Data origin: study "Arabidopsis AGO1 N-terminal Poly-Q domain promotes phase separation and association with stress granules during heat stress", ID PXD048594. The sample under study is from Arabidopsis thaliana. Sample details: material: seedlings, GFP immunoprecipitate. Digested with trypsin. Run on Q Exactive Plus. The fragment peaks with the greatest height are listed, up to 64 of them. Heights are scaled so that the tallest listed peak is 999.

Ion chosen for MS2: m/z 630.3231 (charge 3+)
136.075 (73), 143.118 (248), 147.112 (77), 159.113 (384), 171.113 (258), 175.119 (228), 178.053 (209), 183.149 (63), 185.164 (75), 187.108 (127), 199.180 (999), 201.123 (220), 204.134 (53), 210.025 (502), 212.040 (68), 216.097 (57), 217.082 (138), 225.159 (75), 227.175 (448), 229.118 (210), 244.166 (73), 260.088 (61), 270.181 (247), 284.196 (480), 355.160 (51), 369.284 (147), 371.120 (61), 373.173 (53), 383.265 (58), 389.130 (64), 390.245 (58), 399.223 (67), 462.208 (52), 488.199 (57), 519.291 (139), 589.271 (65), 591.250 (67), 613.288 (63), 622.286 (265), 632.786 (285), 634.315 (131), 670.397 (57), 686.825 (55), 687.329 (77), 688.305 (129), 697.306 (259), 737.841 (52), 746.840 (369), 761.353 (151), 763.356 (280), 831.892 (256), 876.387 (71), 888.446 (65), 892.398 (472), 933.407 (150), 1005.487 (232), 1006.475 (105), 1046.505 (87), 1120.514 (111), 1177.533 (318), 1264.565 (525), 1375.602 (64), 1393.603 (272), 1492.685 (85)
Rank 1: ILGIVESGDIEEDESKR (prob. 0.99)
Bonds covered: 14 of 16
Observed mass: 1887.947 Da
Annotation:
- 143.118: LG-CO internal
- 171.113: LG internal
- 175.119: y1
- 199.180: a2
- 201.123: VE-CO internal
- 217.082: ES internal
- 227.175: b2
- 229.118: VE internal
- 260.088: SGD internal
- 270.181: GIV internal
- 284.196: b3
- 373.173: y6-H2O 2+
- 383.265: LGIV internal
- 389.130: ESGD internal
- 390.245: y3
- 399.223: GIVE internal
- 519.291: y4
- 589.271: y10 2+
- 632.786: y11 2+
- 634.315: y5
- 688.305: y12-H2O 2+
- 697.306: y12 2+
- 737.841: y13-H2O 2+
- 746.840: y13 2+
- 763.356: y6
- 831.892: y15 2+
- 892.398: y7
- 1005.487: y8
- 1120.514: y9
- 1177.533: y10
- 1264.565: y11
- 1375.602: y12-H2O
- 1393.603: y12
- 1492.685: y13